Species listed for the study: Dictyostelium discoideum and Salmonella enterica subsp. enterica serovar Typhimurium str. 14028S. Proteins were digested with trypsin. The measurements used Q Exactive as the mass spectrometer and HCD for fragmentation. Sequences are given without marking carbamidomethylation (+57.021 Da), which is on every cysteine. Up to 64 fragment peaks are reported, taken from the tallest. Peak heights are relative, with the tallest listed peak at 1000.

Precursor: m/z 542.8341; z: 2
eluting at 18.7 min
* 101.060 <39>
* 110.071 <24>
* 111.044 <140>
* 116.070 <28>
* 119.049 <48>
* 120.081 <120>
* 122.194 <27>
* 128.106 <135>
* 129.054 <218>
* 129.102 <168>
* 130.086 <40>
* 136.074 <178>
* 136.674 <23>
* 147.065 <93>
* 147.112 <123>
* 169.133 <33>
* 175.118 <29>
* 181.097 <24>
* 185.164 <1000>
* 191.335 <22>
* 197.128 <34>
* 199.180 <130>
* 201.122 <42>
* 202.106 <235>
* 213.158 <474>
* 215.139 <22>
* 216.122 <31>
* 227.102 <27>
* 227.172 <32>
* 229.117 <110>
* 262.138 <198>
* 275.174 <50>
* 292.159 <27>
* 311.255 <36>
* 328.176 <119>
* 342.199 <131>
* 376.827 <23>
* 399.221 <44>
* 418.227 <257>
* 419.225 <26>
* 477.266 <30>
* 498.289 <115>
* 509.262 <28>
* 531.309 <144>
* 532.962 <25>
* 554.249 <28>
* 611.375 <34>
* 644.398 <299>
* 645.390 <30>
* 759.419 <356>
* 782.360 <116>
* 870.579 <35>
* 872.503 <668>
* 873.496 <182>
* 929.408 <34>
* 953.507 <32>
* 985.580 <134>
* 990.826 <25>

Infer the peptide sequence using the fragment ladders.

Taking the precursor at m/z 542.8341 with its charge of 2+, we get a neutral mass of 1083.654 Da.

Take water plus a proton (19.018) as the start and read the y series from the C-terminus:
y1 147.112: +128.094 = K
y2 262.138: +115.026 = D
y? 418.227: +156.089 = possibly R, or G + V (order not shown)
y? 531.309: +113.082 = L/I
y? 644.398: +113.089 = L/I
y? 759.419: +115.021 = maybe D
y? 872.503: +113.084 = L/I
y? 985.580: +113.077 = L/I
Beyond the last y ion, up to the whole peptide (MH+): 99.08 = V

That gives VLL<115.021>LL<156.089>DK; these steps do not settle the rest. Each L may be isoleucine.

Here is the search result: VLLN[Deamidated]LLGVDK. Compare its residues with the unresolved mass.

The gap of 115.021 is N[Deamidated], calculated 115.027.
The gap of 156.089 is GV, calculated 156.090.
Calculated mass 1083.654 Da; observed 1083.654 Da.

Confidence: very strong, 99%
Fragment annotation:
y1-18 129.102
y1-17 130.086
y1 147.112
a2 185.164
internal-LL-28 199.180
internal-LN[Deamidated]-28 201.122
b2 213.158
internal-LL 227.172
internal-LN[Deamidated] 229.117
y2 262.138
internal-LLN[Deamidated] 342.199
internal-N[Deamidated]LLG 399.221
y4 418.227
y5 531.309
y6 644.398
y7 759.419
y8 872.503
y9 985.580